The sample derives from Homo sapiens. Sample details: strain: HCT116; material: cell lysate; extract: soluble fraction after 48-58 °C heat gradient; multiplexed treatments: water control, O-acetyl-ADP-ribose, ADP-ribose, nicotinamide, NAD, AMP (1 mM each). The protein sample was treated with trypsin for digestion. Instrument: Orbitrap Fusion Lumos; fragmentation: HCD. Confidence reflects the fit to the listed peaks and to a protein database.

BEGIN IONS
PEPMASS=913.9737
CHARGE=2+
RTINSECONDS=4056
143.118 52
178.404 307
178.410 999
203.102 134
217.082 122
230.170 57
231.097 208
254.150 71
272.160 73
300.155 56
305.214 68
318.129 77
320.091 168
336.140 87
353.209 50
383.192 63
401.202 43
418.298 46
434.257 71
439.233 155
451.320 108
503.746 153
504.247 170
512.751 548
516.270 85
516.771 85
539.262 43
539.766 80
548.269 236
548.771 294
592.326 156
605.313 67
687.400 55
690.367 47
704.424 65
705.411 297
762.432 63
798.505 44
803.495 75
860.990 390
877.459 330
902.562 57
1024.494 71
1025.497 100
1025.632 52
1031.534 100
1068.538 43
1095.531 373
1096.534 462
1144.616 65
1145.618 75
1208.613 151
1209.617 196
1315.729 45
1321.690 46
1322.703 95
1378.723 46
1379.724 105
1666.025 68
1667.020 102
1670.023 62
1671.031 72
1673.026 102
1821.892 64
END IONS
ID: (+304.21)-EGTIGDM(+15.99)AILGITES
Probability: 99%
Molecular formula: C71[13C]7H132N16[15N]2O29S | Calculated mass: 1825.9304 Da | Precursor mass error: +1.3 ppm | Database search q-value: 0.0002 | Protein: T-complex protein 1 subunit beta (CCT2, P78371) | Residues: 482-496 | Protein's organism: Homo sapiens | Precursor neutral mass: 1825.933 Da | Cleavage: one end was not made by the enzyme
What each peak is:
m/z 336.140: y3
m/z 434.257: b1
m/z 592.326: b3
m/z 705.411: b4
m/z 762.432: b5
m/z 877.459: b6
m/z 1024.494: b7
m/z 1095.531: b8
m/z 1208.613: b9
m/z 1321.690: b10
m/z 1378.723: b11
m/z 217.082: y2-H2O
m/z 318.129: y3-H2O
m/z 687.400: b4-H2O
m/z 1031.534: b8-CH4SO
m/z 1144.616: b9-CH4SO
m/z 254.150: internal-GTI-H2O
m/z 272.160: internal-GTI
m/z 320.091: internal-GDM(+15.99)
m/z 401.202: internal-GITE
m/z 305.214: whole tag
m/z 1096.534: b8 iso1
m/z 1145.618: b9-CH4SO iso1
m/z 1209.617: b9 iso1